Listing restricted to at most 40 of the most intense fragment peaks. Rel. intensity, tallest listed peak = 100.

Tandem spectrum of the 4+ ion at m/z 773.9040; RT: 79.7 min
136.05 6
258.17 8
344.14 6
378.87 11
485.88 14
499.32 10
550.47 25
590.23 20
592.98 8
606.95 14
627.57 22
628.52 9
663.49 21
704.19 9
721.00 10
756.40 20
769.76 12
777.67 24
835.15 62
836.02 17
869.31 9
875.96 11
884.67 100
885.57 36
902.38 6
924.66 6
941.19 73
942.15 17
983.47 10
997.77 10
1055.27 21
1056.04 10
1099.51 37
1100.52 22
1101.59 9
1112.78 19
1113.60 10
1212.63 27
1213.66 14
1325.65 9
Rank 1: TRLQQELDDLLVDLDHQRQSVSNLEK - 99%
Mods: none; Elemental formula: C130H218N40O47; Monoisotopic mass: 3091.5898 Da; Matched intensity: 72%; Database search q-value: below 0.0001; From protein: Myosin-9 (Myh9, Q8VDD5); Protein positions: 1416-1441; Organism: Mus musculus; Precursor neutral mass: 3091.587 Da; Order not shown by the fragments: T1-Q4, Q5-E6, L11-V12, D15-V21, S22-K26
Peak identities: 378.87 -> b6++; 499.32 -> b4; 550.47 -> b9++; 590.23 -> y5; 606.95 -> b10++; 663.49 -> b11++ or y11++; 721.00 -> y12++; 756.40 -> b6; 769.76 -> parent-H2O++++; 777.67 -> y13++; 835.15 -> y14++; 884.67 -> y15++ or b15++; 941.19 -> y16++; 997.77 -> y17++; 1055.27 -> y18++; 1099.51 -> b9; 1100.52 -> b9 M+1; 1112.78 -> y19++; 1212.63 -> b10; 1213.66 -> b10 M+1; 1325.65 -> y11 or b11

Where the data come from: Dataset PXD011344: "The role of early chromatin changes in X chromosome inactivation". Material from Mus musculus was analysed. Sample details: strain: TX1072 female embryonic stem cell line or derived clone; material: embryonic stem cell nuclear extract; extract: anti-FLAG immunoprecipitation, on-bead digest. Peptides were produced with trypsin as the protease. The instrument was Orbitrap Fusion, and the fragmentation method was HCD. Fragment masses are of low resolution, good to about 0.5 m/z.